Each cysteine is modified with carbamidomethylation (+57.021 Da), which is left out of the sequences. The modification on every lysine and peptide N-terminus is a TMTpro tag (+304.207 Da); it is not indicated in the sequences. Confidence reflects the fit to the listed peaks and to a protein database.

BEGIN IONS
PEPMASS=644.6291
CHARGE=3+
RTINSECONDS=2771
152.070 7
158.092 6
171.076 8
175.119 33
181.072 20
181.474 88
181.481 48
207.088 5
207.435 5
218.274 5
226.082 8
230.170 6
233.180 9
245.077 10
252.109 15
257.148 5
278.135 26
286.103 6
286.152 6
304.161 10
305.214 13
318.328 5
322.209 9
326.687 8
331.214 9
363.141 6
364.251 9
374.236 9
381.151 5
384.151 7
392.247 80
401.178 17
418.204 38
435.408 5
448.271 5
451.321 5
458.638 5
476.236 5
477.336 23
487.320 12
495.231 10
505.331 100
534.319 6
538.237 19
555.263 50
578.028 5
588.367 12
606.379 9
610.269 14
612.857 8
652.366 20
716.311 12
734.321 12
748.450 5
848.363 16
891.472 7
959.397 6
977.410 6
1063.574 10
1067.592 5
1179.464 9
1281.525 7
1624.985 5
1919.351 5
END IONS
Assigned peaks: nothing assigned
What it could be: unidentified

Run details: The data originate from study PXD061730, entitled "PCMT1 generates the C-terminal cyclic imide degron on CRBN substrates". Organisms in this study: Homo sapiens and Mus musculus. The study tests whether the enzyme PCMT1 forms the C-terminal cyclic imide degron recognised by cereblon (CRBN), and how PCMT1 and CRBN regulate substrates such as GLUL and PPA1. The deposited runs are high-pH fractions of one TMT-multiplexed proteome of hippocampus from wild-type and Crbn knockout mice, with 4 mice per genotype. The sample: run type: fraction series; material: hippocampus; tmt channels: wild type and Crbn knockout mice (4 each); fraction: 14. Protein cleavage by trypsin. Spectra from Orbitrap Eclipse, fragmentation method HCD.